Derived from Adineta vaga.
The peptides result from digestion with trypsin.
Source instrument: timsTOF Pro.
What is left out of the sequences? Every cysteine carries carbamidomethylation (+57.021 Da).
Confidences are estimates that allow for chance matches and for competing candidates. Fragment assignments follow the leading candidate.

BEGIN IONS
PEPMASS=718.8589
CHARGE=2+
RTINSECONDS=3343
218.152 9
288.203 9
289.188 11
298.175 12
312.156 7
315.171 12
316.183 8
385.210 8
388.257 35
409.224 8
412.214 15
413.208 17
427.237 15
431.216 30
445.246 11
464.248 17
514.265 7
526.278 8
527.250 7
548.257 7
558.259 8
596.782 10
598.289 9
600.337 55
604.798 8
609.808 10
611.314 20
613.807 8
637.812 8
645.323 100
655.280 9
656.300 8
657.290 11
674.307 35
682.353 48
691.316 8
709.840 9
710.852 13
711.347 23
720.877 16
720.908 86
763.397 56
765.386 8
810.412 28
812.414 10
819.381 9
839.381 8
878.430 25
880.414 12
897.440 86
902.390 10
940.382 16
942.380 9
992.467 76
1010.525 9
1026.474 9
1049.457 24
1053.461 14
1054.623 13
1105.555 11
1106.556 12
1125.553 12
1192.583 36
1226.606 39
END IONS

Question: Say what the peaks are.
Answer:
218.152	y2 +AK
289.188	y3 +A
388.257	y4 +V
600.337	y6 +PD
763.397	y7 +Y
878.430	y8 +D
992.467	y9 +N
1105.555	y10 +I
1192.583	y11 +S
645.323	y12++ +P
445.246	b4
674.307	b6 +ND
1049.457	b9 +YPD
427.237	b4-H2O
656.300	b6-H2O
657.290	b6-NH3
819.381	b7-H2O
709.840	precursor-H2O++
298.175	internal-PSI
312.156	internal-PDV
527.250	internal-PSIND
1106.556	y10 M+1

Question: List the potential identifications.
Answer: FPSINDYPDVAAK
Confidence: almost certain

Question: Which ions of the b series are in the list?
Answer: b4, b6 and b9.